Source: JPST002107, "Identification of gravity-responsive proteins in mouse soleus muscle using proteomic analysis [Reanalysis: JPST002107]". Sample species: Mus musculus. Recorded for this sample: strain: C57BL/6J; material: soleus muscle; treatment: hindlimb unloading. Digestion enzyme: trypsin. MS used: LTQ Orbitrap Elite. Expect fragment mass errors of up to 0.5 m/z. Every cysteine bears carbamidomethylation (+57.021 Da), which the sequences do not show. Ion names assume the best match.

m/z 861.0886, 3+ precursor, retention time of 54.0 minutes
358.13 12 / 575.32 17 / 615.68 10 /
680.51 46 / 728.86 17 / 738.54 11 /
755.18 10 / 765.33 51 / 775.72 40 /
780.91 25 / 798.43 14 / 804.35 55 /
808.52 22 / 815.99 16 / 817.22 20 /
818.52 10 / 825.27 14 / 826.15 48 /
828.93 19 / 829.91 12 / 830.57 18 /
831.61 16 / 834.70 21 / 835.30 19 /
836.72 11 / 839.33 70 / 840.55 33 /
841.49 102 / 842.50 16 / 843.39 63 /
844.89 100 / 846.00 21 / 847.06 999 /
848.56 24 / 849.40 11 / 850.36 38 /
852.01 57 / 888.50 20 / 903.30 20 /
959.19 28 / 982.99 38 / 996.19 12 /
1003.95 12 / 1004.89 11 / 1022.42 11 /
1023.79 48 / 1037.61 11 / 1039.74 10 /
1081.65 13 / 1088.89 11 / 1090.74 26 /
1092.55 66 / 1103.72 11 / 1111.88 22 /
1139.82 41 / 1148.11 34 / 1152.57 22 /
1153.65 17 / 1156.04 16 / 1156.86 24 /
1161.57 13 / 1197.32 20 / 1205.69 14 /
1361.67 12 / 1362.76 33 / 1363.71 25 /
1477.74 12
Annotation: {"y8": 888.50, "y12^2+": 680.51, "y15^2+ +EAE": 844.89, "y17^2+ +LD": 959.19, "y18^2+ +E": 1023.79, "y21^3+ +VQH": 804.35, "b14^2+": 847.06}
Peptide matches:
* [Carbamyl]-KVQHELDEAEERADIAESQVNK [0.45]
* K[Carbamyl]VQHELDEAEERADIAESQVNK [0.45]
Same sequence; the site is what is uncertain.
Precursor neutral mass: 2580.244 Da